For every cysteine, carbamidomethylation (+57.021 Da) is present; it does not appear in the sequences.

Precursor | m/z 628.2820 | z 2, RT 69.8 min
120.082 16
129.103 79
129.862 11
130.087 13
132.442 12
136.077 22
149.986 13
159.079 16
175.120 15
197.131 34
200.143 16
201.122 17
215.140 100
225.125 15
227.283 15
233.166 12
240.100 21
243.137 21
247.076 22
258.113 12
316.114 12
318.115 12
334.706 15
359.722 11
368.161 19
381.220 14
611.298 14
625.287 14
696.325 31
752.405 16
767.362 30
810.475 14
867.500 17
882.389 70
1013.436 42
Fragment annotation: 215.140 is a2+; 129.103 is y1-H2O+; 882.389 is y8+; 1013.436 is y9+; 696.325 is y6+; 767.362 is y7+; 136.077 is immonium Y; 247.076 is internal MD; 243.137 is b2+; 201.122 is y2-NH3+; 225.125 is b2-H2O+; 381.220 is y3+; 625.287 is y5+; 130.087 is y1-NH3+; 316.114 is internal AED; 318.115 is internal MDA; 258.113 is internal DAA
Candidate peptides:
1) EIMDAAEDYAK, 0.99
Elemental formula: C53H82N12O21S
Theoretical neutral mass: 1254.5438 Da
Mass error: +4.5 ppm
Cleavages seen: 6 of 10
From protein: Aspartate--tRNA ligase, cytoplasmic (DARS1, P14868)
Measured neutral mass: 1254.549 Da

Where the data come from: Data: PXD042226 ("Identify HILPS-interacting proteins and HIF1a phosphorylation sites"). In terms of species, the sample is from Homo sapiens. Conditions of this sample: material: RNA pull-down eluate; treatment: bait: biotinylated antisense HILPS RNA (control). The protease here was trypsin. Fragmentation: HCD; instrument: Q Exactive.